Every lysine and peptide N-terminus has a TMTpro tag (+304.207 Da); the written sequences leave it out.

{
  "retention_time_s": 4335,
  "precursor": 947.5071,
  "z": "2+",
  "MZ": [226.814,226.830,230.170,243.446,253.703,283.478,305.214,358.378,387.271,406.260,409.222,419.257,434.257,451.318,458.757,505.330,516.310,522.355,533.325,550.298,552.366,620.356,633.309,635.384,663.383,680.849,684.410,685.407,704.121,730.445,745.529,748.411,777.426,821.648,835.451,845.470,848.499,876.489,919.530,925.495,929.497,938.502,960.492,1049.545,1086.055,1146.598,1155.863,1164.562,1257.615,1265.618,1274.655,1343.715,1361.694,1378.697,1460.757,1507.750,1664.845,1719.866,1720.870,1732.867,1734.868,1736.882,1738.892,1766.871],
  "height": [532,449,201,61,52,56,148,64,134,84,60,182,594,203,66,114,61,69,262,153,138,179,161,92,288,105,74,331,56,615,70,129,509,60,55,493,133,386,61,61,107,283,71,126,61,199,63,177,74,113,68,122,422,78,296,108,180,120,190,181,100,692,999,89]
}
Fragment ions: 387.271 -> y3, 516.310 -> y4, 730.445 -> y6, 845.470 -> y7, 960.492 -> y8, 1146.598 -> y10, 1274.655 -> y11, 1361.694 -> y12, 1460.757 -> y13, 434.257 -> b1, 533.325 -> b2, 620.356 -> b3, 748.411 -> b4, 835.451 -> b5, 1049.545 -> b7, 1164.562 -> b8, 1265.618 -> b9, 1378.697 -> b10, 1507.750 -> b11, 1257.615 -> y11-NH3, 406.260 -> a1, 505.330 -> a2, 938.502 -> precursor-H2O++, 305.214 -> intact tag
Interpretation: EVSQSVDDTIELVR
Probability: 99%
Chemical formula: C74[13C]7H137N19[15N]2O30; Calculated mass: 1893.0016 Da; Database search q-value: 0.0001; Order not fixed by the main ion series: L12-R14

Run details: The protease here was trypsin. The instrument used was Orbitrap Fusion Lumos.